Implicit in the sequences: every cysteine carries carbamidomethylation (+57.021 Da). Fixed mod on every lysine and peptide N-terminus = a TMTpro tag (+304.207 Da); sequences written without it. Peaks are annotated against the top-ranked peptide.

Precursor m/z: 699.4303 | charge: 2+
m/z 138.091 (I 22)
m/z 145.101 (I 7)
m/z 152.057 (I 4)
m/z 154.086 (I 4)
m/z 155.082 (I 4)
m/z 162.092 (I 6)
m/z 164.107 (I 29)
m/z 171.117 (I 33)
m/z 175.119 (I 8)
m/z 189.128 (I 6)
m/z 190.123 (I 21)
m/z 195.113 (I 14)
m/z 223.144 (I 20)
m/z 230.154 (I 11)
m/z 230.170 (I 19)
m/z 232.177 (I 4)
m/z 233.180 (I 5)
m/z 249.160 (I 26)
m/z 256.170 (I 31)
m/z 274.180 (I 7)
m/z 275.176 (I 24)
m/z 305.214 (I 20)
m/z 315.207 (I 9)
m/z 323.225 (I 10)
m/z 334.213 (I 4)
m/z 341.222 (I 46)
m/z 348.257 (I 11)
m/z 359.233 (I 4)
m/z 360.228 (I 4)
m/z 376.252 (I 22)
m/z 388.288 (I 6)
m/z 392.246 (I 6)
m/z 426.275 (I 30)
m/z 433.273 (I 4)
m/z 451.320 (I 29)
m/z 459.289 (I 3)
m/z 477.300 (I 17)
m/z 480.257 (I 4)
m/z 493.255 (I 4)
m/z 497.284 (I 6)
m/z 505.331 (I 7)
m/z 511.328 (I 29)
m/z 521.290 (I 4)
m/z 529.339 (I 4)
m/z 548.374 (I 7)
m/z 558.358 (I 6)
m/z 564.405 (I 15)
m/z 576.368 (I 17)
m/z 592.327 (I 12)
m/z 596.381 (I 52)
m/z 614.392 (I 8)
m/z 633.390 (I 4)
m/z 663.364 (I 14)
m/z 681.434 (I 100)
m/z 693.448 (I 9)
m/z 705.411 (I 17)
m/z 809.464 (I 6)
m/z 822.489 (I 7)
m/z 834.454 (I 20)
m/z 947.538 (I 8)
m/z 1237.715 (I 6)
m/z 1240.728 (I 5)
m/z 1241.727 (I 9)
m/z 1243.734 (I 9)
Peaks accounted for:
y1 +K 451.320
y2 +L 564.405
y3 +E 693.448
y4 +E 822.489
b1 +A 376.252
b2 +T 477.300
b3 +V 576.368
b4 +E 705.411
b5 +E 834.454
b6 +L 947.538
b2-H2O 459.289
b3-H2O 558.358
a1 348.257
a3 548.374
tag ion 305.214
Call: ATVEELK (confidence 0.99)
Monoisotopic mass: 1396.8423 Da | Mass error: +2.7 ppm | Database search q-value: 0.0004 | Protein match: Luc7-like protein 3 (Luc7l3, Q5SUF2) | Protein positions: 225-231

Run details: The sample was taken from Mus musculus. The sample: run type: fraction series; material: leukemia cells from xenograft; health: CRLF2-rearranged Ph-like B-cell acute lymphoblastic leukemia; treatment: ruxolitinib in vivo; extract: TiO2 phosphopeptide enrichment; mixed channels: ruxolitinib 0, 3, 7, 28, 56 days in two xenograft models; fraction: 12. Digest: trypsin. Fragment spectra were generated by HCD and measured on Q Exactive HF.